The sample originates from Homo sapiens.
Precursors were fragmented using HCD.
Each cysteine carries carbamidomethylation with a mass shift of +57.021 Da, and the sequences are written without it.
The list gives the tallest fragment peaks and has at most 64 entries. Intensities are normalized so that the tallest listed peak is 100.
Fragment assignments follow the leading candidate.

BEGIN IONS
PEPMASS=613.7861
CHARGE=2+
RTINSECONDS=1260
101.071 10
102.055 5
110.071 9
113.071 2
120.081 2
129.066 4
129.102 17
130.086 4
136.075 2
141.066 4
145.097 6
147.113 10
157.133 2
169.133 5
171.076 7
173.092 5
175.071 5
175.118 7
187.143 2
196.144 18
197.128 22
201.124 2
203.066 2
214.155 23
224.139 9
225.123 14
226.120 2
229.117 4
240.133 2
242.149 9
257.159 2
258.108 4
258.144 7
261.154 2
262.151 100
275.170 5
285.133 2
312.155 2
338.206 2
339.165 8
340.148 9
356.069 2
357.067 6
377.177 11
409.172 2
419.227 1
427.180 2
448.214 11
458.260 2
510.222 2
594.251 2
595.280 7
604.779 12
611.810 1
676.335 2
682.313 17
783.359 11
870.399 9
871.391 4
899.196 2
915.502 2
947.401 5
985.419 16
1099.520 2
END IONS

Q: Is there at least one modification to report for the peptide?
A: Yes, as follows: deamidation on N9.

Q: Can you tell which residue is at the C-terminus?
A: Arginine (R)

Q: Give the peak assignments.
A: 175.118 = y1 +R; 262.151 = y2 +S; 377.177 = y3 +N(deam); 448.214 = y4 +A; 595.280 = y5 +F; 682.313 = y6 +S; 783.359 = y7 +T; 870.399 = y8 +S; 985.419 = y9 +D; 242.149 = b2 +QL; 224.139 = b2-H2O; 225.123 = b2-NH3; 339.165 = b3-H2O; 340.148 = b3-NH3; 427.180 = b4-NH3; 947.401 = b9-H2O; 101.071 = a1; 214.155 = a2; 604.779 = p-H2O²⁺; 175.071 = internal-DS-CO; 201.124 = internal-LD-CO; 203.066 = internal-DS; 229.117 = internal-LD; 120.081 = imm(F)

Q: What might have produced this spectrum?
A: {"QLDSTSFAN(deam)SR": "99%"}

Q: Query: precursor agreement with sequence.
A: Since the calculated m/z is 613.7860, the error works out to +0.1 ppm.